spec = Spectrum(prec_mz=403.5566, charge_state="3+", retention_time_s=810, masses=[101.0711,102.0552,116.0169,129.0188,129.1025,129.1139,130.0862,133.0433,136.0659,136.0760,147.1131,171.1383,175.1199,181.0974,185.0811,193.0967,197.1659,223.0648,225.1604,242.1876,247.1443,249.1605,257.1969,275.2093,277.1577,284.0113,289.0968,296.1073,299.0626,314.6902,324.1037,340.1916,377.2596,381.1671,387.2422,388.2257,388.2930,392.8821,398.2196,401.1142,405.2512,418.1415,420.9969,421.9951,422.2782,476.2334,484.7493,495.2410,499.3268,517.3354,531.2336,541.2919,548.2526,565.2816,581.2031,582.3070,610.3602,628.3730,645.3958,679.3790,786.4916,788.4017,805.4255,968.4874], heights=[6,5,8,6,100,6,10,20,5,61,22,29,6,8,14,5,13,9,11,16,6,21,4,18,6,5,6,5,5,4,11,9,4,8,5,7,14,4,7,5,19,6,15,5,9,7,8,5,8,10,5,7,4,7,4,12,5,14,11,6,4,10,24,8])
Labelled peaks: 102.0552 is imm(E) | 129.1139 is imm(R) | 133.0433 is imm(C(cam)) | 175.1199 is y1+ | 225.1604 is b2-NH3+ | 242.1876 is b2+ | 314.6902 is b5++ | 499.3268 is b4+ | 610.3602 is b5-H2O+ | 628.3730 is b5+ | 788.4017 is b6+
Proposed peptides:
- KLTREC[+57.0215]VFR - 90%
Modified residues: carbamidomethylation on C6 | Chemical formula: C52H89N17O14S | Calculated mass: 1207.6496 Da | Matched intensity: 14% | Cleavages seen: 5 of 8 | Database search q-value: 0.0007 | Source protein: Fibroblast growth factor 16 (FGF16, O43320) | Protein positions: 128-136 | Organism: Homo sapiens | Precursor neutral mass: 1207.648 Da

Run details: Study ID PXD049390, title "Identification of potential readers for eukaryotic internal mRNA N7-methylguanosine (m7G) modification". The sample originates from Homo sapiens. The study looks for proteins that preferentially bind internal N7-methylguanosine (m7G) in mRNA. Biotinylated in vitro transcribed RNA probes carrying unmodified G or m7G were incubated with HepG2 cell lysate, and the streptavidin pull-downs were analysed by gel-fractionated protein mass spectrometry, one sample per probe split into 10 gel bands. The sample: strain: HepG2; material: cell lysate; extract: biotinylated RNA probe streptavidin pull-down; fraction: gel band 04. Digestion enzyme: trypsin. Instrument: Orbitrap Fusion Lumos.